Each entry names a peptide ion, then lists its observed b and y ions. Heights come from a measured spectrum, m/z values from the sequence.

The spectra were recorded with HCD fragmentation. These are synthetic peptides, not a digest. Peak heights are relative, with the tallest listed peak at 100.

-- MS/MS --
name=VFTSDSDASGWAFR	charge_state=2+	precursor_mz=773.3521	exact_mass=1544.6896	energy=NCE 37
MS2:
{175.119, 34} y1, {247.144, 57} b2, {322.187, 16} y2, {348.192, 9} b3, {393.224, 23} y3, {579.304, 11} y4, {636.325, 34} y5, {723.357, 48} y6,
{794.394, 100} y7, {909.421, 30} y8, {996.453, 72} y9, {1111.480, 37} y10, {1198.512, 53} y11, {1299.560, 59} y12, {1446.628, 6} y13

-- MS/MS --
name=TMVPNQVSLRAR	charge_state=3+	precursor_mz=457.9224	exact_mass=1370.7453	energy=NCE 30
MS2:
{175.119, 2} y1, {233.095, 21} b2, {332.164, 1} b3, {415.254, 1} y7++, {472.275, 6} y8++, {520.802, 100} y9++, {570.336, 38} y10++, {602.373, 1} y5,
{635.856, 4} y11++

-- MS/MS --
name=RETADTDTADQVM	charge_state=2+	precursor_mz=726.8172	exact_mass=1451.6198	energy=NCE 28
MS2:
{150.058, 23} y1, {249.127, 42} y2, {286.151, 4} b2, {377.185, 4} y3, {387.199, 4} b3, {395.172, 4} b7++, {445.696, 40} b8++, {458.236, 10} b4,
{481.215, 24} b9++, {492.212, 2} y4, {538.728, 63} b10++, {573.263, 22} b5, {602.757, 32} b11++, {652.292, 38} b12++, {674.310, 16} b6, {789.337, 41} b7,
{890.385, 38} b8, {961.422, 55} b9, {1076.449, 48} b10, {1204.508, 100} b11, {1303.576, 7} b12

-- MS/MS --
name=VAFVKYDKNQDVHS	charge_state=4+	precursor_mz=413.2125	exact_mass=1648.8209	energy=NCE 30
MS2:
{106.050, 37} y1, {171.113, 45} b2, {243.109, 77} y2, {318.181, 19} b3, {342.177, 58} y3, {411.867, 18} y10+++, {414.204, 10} y7++, {444.890, 23} y11+++,
{457.204, 13} y4, {471.717, 22} y8++, {493.912, 48} y12+++, {517.591, 72} y13+++, {553.249, 69} y9++, {585.263, 11} y5, {617.297, 100} y10++, {666.831, 66} y11++,
{699.306, 31} y6, {740.365, 14} y12++, {942.428, 12} y8, {1105.491, 14} y9

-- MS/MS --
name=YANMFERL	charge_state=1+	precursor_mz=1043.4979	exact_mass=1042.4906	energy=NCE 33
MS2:
{235.108, 14} b2, {288.203, 43} y2, {349.151, 100} b3, {417.246, 8} y3, {480.191, 21} b4, {564.314, 9} y4, {627.260, 9} b5, {695.354, 8} y5,
{756.302, 8} b6, {809.397, 5} y6, {912.403, 37} b7